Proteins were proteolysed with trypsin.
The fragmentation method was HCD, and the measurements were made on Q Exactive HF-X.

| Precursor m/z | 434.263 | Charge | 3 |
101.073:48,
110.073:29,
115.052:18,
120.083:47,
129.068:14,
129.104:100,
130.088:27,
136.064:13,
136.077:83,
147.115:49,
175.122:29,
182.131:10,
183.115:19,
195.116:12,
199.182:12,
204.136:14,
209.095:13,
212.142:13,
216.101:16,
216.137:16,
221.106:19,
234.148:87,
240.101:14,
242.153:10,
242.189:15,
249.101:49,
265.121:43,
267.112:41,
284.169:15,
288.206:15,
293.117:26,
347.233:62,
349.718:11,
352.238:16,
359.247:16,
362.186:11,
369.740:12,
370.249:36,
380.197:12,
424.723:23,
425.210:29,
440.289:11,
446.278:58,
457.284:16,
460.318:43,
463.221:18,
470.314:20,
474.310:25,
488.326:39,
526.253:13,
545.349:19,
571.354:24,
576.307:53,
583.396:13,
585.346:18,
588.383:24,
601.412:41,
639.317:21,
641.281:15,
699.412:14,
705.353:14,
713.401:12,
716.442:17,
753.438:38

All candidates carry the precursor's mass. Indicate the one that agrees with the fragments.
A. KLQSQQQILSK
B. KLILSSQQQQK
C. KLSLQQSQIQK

It's A: KLQSQQQILSK.

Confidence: 0.99
Assignments:
101.073,immonium Q
129.104,y1-H2O
130.088,y1-NH3
147.115,y1
216.137,y2-H2O
234.148,y2
242.189,b2
284.169,b5-H2O++
347.233,y3
349.718,y6-H2O++
352.238,b3-H2O
370.249,b3
457.284,b4
460.318,y4
571.354,y5-NH3
585.346,b5
588.383,y5
699.412,y6-NH3
713.401,b6
716.442,y6